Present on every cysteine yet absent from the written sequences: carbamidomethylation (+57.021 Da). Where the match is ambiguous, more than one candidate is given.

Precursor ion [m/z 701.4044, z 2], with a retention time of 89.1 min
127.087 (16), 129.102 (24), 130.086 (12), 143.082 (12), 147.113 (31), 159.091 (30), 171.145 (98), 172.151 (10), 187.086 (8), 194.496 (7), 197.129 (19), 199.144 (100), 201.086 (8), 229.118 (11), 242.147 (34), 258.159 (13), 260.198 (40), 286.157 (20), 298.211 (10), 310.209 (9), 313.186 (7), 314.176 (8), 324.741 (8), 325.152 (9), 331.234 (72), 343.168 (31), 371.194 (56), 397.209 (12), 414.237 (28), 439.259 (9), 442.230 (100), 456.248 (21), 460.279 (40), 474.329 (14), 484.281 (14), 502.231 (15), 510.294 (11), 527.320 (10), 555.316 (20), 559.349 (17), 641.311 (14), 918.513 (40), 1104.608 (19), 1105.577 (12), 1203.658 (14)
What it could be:
* VVVWSEVETLLK 99%
Mods: none | Chemical formula: C66H108N14O19 | Calculated mass: 1400.7915 Da | Error: +1.9 ppm | Share of listed intensity explained: 31% | Backbone bonds with an ion: 6 of 11 | Source protein: Competence-induced protein Ccs4 (SP_0201, A0A0H2UN61) | Position in protein: 58-69 | Observed mass: 1400.794 Da
Fragment assignments: y1 = 147.113, y2 = 260.198, y4 = 474.329, y8 = 918.513, y9 = 1104.608, y10 = 1203.658, b2 = 199.144, b3 = 298.211, y1-H2O = 129.102, y1-NH3 = 130.086, VWSE internal = 502.231, imm(W) = 159.091

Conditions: The sample under study is from Streptococcus pneumoniae TIGR4. The protease here was trypsin. Instrument: Q Exactive HF.